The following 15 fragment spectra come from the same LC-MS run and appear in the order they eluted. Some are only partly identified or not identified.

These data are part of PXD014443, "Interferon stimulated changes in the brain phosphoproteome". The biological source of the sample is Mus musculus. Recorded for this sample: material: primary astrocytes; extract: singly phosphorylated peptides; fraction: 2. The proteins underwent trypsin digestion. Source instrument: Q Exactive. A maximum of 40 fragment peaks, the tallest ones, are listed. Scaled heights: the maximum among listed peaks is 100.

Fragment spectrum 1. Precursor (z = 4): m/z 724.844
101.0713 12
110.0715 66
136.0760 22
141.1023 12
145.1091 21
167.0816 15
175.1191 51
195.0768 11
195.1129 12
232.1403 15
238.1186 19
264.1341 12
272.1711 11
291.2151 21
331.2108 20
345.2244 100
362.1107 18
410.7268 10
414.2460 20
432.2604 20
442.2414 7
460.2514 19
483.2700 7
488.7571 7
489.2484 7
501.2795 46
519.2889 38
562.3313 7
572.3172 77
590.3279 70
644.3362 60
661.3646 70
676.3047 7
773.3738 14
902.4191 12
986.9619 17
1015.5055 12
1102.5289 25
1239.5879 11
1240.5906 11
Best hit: (+144.10)-SVTSAAPPS(+79.97)PATTHQHSLEEPSN(+0.98)GIR
Confidence: 90%
Elemental formula: C116[13C]3H191N35[15N]O46P | Species: Mus musculus
Annotation: immonium Q (101.07); immonium H (110.07); cleaved tag (145.11); y1 (175.12); internal PP (195.11); b1 (232.14); b2 (331.21); y3 (345.22); internal PPS(+79.97) (362.11); b3-H2O (414.25); b3 (432.26); y4-H2O (442.24); y4 (460.25); b4-H2O (501.28); b4 (519.29); a5 (562.33); b5-H2O (572.32); b5 (590.33); y6 (644.34); b6 (661.36); y7 (773.37); y8 (902.42); y9 (1015.51); y10 (1102.53); y11 (1239.59); y11 13C (1240.59)

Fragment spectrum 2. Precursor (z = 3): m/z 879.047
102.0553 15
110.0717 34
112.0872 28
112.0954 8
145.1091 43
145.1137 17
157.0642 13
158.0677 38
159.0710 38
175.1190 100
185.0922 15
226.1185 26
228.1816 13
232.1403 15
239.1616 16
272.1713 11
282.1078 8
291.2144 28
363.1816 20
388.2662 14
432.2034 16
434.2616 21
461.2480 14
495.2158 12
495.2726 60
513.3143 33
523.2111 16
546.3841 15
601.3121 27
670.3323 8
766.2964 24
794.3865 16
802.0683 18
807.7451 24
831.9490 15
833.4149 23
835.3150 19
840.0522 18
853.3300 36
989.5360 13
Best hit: (+144.10)-SMC(+57.02)ENSPQTSS(+79.97)PDLSSEELRR with an M+1 precursor
Confidence: 60%
Competing matches: (+144.10)-SMC(+57.02)ENSPQTS(+79.97)SPDLSSEELRR with an M+1 precursor (15%); (+144.10)-SMC(+57.02)ENSPQT(+79.97)SSPDLSSEELRR with an M+1 precursor (10%)
Species: Mus musculus
Annotation (top candidate): immonium E (102.06); immonium R-NH3 (112.09); cleaved tag (145.11); y1 (175.12); b1 (232.14); b2 (363.18); a3 (495.22); y8++ (495.27); b3 (523.21); y10++ (601.31); b5 (766.30); b6-H2O (835.32); b6 (853.33); y8 (989.54)

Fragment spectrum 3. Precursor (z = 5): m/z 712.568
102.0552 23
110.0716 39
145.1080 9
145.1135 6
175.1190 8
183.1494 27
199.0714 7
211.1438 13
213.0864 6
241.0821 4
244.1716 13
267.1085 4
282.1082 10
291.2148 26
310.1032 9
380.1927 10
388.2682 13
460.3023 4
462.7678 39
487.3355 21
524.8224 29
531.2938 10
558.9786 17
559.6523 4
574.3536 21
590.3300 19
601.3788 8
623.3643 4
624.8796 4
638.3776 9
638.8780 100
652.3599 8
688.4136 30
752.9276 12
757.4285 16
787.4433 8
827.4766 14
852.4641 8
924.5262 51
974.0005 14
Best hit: (+144.10)-K(+144.10)K(+144.10)TEEVEVES(+79.97)EEDPILEHPPENPVK(+144.10) with an M+1 precursor
Confidence: 99%
Elemental formula: C142[13C]12H250N35[15N]4O54P | Species: Mus musculus
Annotation: immonium E (102.06); immonium H (110.07); cleaved tag (145.11); internal PI-CO (183.15); internal PI (211.14); internal DP (213.09); y3++ (244.17); internal EH (267.11); y1 (291.21); internal LEH (380.19); b4++ (460.30); y7++ (462.77); y3 (487.34); b5++ (524.82); y8++ (531.29); b6++ (574.35); internal PILEH (590.33); y4 (601.38); b7++ (638.88); y10++ (652.36); b8++ (688.41); b9++ (752.93); y12++ (757.43); b10-H3PO4++ (787.44); y6 (827.48); y7 (924.53); b13-H3PO4++ (974.00)

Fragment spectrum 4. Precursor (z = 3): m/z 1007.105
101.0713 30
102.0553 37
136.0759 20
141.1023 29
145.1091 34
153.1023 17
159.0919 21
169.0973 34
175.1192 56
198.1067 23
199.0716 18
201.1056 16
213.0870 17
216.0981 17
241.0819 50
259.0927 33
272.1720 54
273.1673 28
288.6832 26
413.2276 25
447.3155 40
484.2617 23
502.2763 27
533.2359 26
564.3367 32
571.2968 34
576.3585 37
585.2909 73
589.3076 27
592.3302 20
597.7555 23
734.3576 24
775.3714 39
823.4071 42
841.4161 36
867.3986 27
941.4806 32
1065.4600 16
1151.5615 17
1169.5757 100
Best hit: (+144.10)-QASASYDS(+79.97)EEEEEGLPMSYDEK(+144.10)R with an M+1 precursor
Confidence: 90%
Elemental formula: C117[13C]6H189N30[15N]2O52PS | Species: Mus musculus
Annotation: immonium Q (101.07); immonium E (102.06); immonium Y (136.08); cleaved tag (145.11); y1 (175.12); internal EE-H2O (241.08); internal EE (259.09); b1 (273.17); y3++ (288.68); b3-H2O (413.23); y2 (447.32); b4-H2O (484.26); b4 (502.28); b5-H2O (571.30); y3 (576.36); y8++ (585.29); b5 (589.31); b6-H2O (734.36); b7 (867.40); y6 (941.48); b9-H3PO4 (1065.46); y8-H2O (1151.56); y8 (1169.58)

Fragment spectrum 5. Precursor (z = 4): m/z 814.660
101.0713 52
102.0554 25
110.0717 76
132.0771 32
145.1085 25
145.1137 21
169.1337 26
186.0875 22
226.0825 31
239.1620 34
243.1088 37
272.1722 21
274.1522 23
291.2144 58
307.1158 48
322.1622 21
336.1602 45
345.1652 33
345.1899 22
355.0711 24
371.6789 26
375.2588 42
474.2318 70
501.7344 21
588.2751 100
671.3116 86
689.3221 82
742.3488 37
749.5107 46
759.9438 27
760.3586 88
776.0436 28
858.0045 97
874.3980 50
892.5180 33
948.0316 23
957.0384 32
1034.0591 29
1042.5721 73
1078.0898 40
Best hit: (+144.10)-EAENTANQAGNES(+79.97)PVQELRQDVSK(+144.10)K(+144.10) with an M+1 precursor
Confidence: 98%
Elemental formula: C123[13C]9H221N39[15N]3O51P | Species: Mus musculus
Annotation: immonium Q (101.07); immonium E (102.06); cleaved tag (145.11); internal AN (186.09); internal NQ (243.11); b1 (274.15); y1 (291.21); b2 (345.19); y4++ (375.26); b3 (474.23); b4 (588.28); b5-H2O (671.31); b5 (689.32); b6-H2O (742.35); y4 (749.51); y10++ (759.94); b6 (760.36); y12++ (858.00); b7 (874.40); y13-H3PO4++ (892.52); y14-H3PO4++ (957.04); y16-H3PO4++ (1042.57); y17-H3PO4++ (1078.09)

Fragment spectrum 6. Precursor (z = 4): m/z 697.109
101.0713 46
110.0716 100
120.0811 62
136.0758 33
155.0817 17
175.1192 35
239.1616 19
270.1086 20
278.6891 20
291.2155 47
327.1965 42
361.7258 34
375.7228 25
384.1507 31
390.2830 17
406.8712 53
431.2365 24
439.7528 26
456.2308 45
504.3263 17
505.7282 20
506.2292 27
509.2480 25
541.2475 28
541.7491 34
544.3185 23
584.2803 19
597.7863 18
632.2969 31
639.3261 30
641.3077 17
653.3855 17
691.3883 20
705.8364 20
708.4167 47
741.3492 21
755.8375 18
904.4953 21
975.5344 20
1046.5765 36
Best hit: (+144.10)-RSPVS(+79.97)PQLQQQHQAAAAAFLQQR with an M+1 precursor
Confidence: 55%
Competing matches: (+144.10)-RS(+79.97)PVSPQLQQQHQAAAAAFLQQR with an M+1 precursor (15%); (+144.10)-RSPVS(+79.97)PQLQQQ(+0.98)HQAAAAAFLQQR (5%)
Annotation (top candidate): immonium Q (101.07); immonium H (110.07); immonium F (120.08); y1 (175.12); b5-H3PO4++ (327.20); b6-H3PO4++ (375.72); y3 (431.24); b7-H3PO4++ (439.75); y4 (544.32); b5-H3PO4 (653.39); y5 (691.39); y8 (904.50); y9 (975.53); y10 (1046.58)

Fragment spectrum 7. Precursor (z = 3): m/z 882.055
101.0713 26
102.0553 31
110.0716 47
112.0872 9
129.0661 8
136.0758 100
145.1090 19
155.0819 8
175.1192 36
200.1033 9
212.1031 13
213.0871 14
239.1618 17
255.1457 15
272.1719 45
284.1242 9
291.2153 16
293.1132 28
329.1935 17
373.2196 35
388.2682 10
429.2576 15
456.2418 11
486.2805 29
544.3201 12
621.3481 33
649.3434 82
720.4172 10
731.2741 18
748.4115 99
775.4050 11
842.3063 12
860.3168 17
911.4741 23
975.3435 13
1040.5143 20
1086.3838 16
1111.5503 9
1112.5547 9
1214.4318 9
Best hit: (+144.10)-VGQGYVYEAAQTEQDEY(+79.97)DTPR with an M+1 precursor
Confidence: 98%
Elemental formula: C108[13C]3H164N28[15N]O44P | Species: Mus musculus
Annotation: immonium Q (101.07); immonium E (102.06); immonium R-NH3 (112.09); immonium Y (136.08); cleaved tag (145.11); y1 (175.12); internal AQ (200.10); y2-NH3 (255.15); y2 (272.17); internal YE (293.11); y3 (373.22); b3 (429.26); b4 (486.28); a5 (621.35); b5 (649.34); a6 (720.42); y5 (731.27); b6 (748.41); y6-H2O (842.31); y6 (860.32); b7 (911.47); y7 (975.34); b8 (1040.51); y8-NH3 (1086.38); b9 (1111.55); b9 13C (1112.55); y9-H2O (1214.43)

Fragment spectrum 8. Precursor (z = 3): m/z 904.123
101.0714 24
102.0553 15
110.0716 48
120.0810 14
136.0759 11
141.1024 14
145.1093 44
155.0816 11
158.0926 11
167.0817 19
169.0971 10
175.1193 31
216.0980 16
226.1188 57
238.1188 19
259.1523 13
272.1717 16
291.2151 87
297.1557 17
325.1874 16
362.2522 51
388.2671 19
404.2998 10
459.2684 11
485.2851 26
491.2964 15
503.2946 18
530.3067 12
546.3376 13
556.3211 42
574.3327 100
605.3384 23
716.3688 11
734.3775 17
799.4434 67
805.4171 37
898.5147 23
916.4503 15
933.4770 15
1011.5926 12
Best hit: (+144.10)-LGSTAPQVLNTSS(+79.97)PAQQAENEAK(+144.10) with an M+1 precursor
Confidence: 65%
Competing matches: (+144.10)-LGSTAPQVLNTS(+79.97)SPAQQAENEAK(+144.10) with an M+1 precursor (15%); (+144.10)-LGSTAPQVLNT(+79.97)SSPAQQAENEAK(+144.10) with an M+1 precursor (15%)
Species: Mus musculus
Annotation (top candidate): immonium Q (101.07); immonium E (102.06); internal AP-CO (141.10); cleaved tag (145.11); internal AP (169.10); internal NT (216.10); internal PQ (226.12); y1 (291.22); internal APQ (297.16); internal PQV (325.19); y2 (362.25); b4-H2O (485.29); y3 (491.30); b4 (503.29); a5 (546.34); b5-H2O (556.32); b5 (574.33); y4 (605.34); y5-H2O (716.37); y5 (734.38); b7 (799.44); y6 (805.42); b8 (898.51); y7-NH3 (916.45); y7 (933.48); b9 (1011.59)

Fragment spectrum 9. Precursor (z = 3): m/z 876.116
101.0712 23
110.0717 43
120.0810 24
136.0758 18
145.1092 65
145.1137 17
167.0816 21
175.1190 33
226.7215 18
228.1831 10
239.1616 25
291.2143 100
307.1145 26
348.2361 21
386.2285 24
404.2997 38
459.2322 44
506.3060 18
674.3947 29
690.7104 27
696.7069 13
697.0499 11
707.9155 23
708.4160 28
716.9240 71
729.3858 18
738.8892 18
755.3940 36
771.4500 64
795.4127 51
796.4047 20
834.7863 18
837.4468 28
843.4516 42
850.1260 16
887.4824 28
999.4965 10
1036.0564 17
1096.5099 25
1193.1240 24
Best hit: (+144.10)-AQN(+0.98)GRT(+79.97)PEDERNLFIQQIK(+144.10)
Confidence: 65%
Annotation: immonium Q (101.07); immonium F (120.08); cleaved tag (145.11); y1 (291.21); y2 (404.30); b3 (459.23); y10-H2O++ (707.92); y10-NH3++ (708.42); y10++ (716.92); b6-H3PO4 (755.39); prec-H3PO4+++ (843.45); y13++ (887.48); b9-H3PO4 (1096.51)

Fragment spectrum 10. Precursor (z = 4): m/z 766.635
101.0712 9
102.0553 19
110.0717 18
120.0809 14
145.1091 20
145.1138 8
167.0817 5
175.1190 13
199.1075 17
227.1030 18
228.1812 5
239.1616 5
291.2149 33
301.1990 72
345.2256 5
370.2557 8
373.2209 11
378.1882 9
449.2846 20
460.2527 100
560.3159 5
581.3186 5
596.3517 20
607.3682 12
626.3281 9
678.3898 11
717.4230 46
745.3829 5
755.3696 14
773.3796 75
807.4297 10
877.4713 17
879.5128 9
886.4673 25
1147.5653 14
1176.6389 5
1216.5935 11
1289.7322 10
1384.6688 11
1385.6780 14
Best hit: (+144.10)-SIDPSEIVPEPK(+144.10)PAS(+79.97)PGADETQGTK(+144.10) with an M+1 precursor
Confidence: 99%
Elemental formula: C121[13C]9H213N31[15N]3O48P | Species: Mus musculus
Annotation: immonium Q (101.07); immonium E (102.06); cleaved tag (145.11); internal PE-CO (199.11); internal PE (227.10); y1 (291.21); b2 (345.23); internal PK(+144.10) (370.26); y3 (449.28); b3 (460.25); y4-NH3 (560.32); internal PEPK(+144.10) (596.35); b5-H2O (626.33); y5 (678.39); a6 (745.38); b6-H2O (755.37); b6 (773.38); y6 (807.43); y15-H3PO4++ (877.47); b7 (886.47); y10 (1147.57); y11-H3PO4 (1216.59)

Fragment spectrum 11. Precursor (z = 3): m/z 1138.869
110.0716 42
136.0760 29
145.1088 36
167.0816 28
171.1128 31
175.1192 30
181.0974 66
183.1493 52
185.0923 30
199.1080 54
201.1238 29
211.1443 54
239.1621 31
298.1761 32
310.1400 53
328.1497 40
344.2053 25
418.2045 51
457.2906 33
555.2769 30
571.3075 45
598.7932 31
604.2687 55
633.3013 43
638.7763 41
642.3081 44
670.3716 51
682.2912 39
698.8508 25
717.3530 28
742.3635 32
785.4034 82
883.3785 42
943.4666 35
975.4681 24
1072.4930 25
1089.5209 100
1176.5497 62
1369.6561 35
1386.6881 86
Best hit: (+144.10)-RSNS(+79.97)VDTGPSSSLSTPTEPLSPTSSLGEERN with an M+1 precursor
Confidence: 45%
Competing matches: (+144.10)-RS(+79.97)NSVDTGPSSSLSTPTEPLSPTSSLGEERN with an M+1 precursor (40%)
Species: Mus musculus
Annotation (top candidate): cleaved tag (145.11); internal PS-H2O (167.08); internal LG (171.11); internal TP-H2O (181.10); internal PL-CO (183.15); internal PS (185.09); internal TP (199.11); internal SL (201.12); internal PL (211.14); internal PLS (298.18); internal PTE-H2O (310.14); internal PTE (328.15); y3 (418.20); b4-H3PO4 (571.31); y5 (604.27); b5-H3PO4 (670.37); y6 (717.35); b6-H3PO4 (785.40); b6 (883.38); b8-H3PO4 (943.47); y10-NH3 (1072.49); y10 (1089.52); y11 (1176.55); y13-NH3 (1369.66); y13 (1386.69)

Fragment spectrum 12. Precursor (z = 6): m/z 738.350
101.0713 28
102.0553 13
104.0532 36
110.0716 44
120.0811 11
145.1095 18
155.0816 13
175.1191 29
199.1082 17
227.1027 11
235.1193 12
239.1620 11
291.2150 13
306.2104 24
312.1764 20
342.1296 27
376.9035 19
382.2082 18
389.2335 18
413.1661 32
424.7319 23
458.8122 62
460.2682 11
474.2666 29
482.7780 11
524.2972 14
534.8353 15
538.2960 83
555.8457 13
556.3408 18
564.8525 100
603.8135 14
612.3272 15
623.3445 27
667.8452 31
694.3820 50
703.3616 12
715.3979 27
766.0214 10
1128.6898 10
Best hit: (+144.10)-MLPHAPGVQMQAIPEDAVHEDS(+79.97)GDEDGEDPDK(+144.10)RISIR with an M+2 precursor
Confidence: 90%
Elemental formula: C177[13C]6H293N52[15N]2O67PS2 | Species: Mus musculus
Annotation: immonium Q (101.07); immonium E (102.06); immonium M (104.05); immonium H (110.07); cleaved tag (145.11); internal PG (155.08); y1 (175.12); internal PE-CO (199.11); internal PE (227.10); internal PH (235.12); y6+++ (306.21); b4++ (312.18); internal PED (342.13); y8+++ (376.90); internal PGVQ (382.21); b2 (389.23); internal PEDA (413.17); b7++ (424.73); y6++ (458.81); b8++ (474.27); b9++ (538.30); y8-H2O++ (555.85); y8-NH3++ (556.34); y8++ (564.85); b10++ (603.81); b4 (623.34); b11++ (667.85); b5 (694.38); b12++ (703.36); y11++ (715.40); y8 (1128.69)

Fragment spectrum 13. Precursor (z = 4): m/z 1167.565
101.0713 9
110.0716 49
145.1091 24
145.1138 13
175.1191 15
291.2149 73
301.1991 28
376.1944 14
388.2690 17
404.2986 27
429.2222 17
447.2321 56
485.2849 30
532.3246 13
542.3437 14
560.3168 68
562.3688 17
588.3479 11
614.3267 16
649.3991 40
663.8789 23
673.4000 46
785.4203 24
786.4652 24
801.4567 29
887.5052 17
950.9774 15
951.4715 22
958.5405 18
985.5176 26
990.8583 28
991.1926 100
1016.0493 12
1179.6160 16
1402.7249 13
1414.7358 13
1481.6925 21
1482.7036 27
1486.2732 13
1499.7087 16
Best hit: (+144.10)-SGSALLQS(+79.97)QSS(+79.97)TEDPK(+144.10)DEPTELK(+144.10)QDSEDLATHSSALK(+144.10) with an M+1 precursor
Confidence: 20%
Competing matches: (+144.10)-SGSALLQS(+79.97)QS(+79.97)STEDPK(+144.10)DEPTELK(+144.10)QDSEDLATHSSALK(+144.10) with an M+1 precursor (20%); (+144.10)-SGSALLQSQS(+79.97)S(+79.97)TEDPK(+144.10)DEPTELK(+144.10)QDSEDLATHSSALK(+144.10) with an M+1 precursor (15%); (+144.10)-SGSALLQS(+79.97)QSST(+79.97)EDPK(+144.10)DEPTELK(+144.10)QDSEDLATHSSALK(+144.10) with an M+1 precursor (15%)
Annotation (top candidate): immonium Q (101.07); immonium H (110.07); cleaved tag (145.11); y1 (291.21); b3 (376.19); y2 (404.30); b4-H2O (429.22); b4 (447.23); internal DPK(+144.10) (485.28); a5 (532.32); b5 (560.32); y4 (562.37); internal EDPK(+144.10) (614.33); y5 (649.40); b6 (673.40); y6 (786.47); b7 (801.46); y7 (887.51); y8 (958.54); y23+++ (991.19); y16++ (1016.05); y19++ (1179.62); y12 (1402.72); y23++ (1486.27)

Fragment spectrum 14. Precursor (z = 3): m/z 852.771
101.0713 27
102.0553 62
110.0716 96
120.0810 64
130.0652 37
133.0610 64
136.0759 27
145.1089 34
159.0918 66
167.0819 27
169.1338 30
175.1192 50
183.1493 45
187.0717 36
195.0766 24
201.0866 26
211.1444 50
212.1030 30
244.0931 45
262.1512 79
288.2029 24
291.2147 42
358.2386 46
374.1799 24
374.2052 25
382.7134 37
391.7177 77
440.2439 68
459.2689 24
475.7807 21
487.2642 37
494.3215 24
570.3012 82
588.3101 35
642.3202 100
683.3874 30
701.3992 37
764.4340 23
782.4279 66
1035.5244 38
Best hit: (+144.10)-VLHSSNPVPLYAPNLS(+79.97)PPADSR with an M+1 precursor
Confidence: 70%
Competing matches: (+144.10)-VLHSSNPVPLY(+79.97)APNLSPPADSR with an M+1 precursor (5%)
Annotation (top candidate): immonium H (110.07); immonium Y (136.08); cleaved tag (145.11); y1 (175.12); y2 (262.15); internal PLY (374.21); b6-H2O++ (382.71); b6++ (391.72); b7++ (440.24); b3 (494.32); y6 (642.32); b6 (782.43); y10-H3PO4 (1035.52)

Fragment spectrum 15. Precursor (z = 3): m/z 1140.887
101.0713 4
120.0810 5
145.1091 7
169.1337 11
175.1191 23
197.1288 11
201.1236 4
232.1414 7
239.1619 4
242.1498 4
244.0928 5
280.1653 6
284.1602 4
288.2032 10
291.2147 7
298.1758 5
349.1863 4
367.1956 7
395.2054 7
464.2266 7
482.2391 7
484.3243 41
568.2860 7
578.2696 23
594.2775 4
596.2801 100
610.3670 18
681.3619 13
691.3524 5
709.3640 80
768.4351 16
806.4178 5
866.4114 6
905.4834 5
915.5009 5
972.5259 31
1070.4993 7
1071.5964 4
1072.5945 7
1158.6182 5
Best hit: (+144.10)-SYSNIPVTSLQGM(+15.99)NEGPNNSVGFSAGS(+79.97)PVLR with an M+1 precursor
Confidence: 75%
Competing matches: (+144.10)-SYSNIPVTSLQGM(+15.99)N(+0.98)EGPNNSVGFSAGS(+79.97)PVLR (10%); (+144.10)-SYSNIPVTSLQGM(+15.99)NEGPNN(+0.98)SVGFSAGS(+79.97)PVLR (5%)
Species: Mus musculus
Annotation (top candidate): immonium Q (101.07); immonium F (120.08); cleaved tag (145.11); internal PV-CO (169.13); y1 (175.12); internal PV (197.13); internal VT (201.12); b1 (232.14); internal LQ (242.15); internal NE (244.09); internal PVT-H2O (280.17); y2 (288.20); internal PVT (298.18); b2 (395.21); b3-H2O (464.23); b3 (482.24); y4 (484.32); a4 (568.29); b4-H2O (578.27); b4 (596.28); y6-H3PO4 (610.37); b5-H2O (691.35); b5 (709.36); y8-H3PO4 (768.44); b6 (806.42); y8 (866.41); b7 (905.48); y9-H3PO4 (915.50); y10-H3PO4 (972.53); y10 (1070.50); y11-H3PO4 (1071.60); y11-H3PO4 13C (1072.59); y12-H3PO4 (1158.62)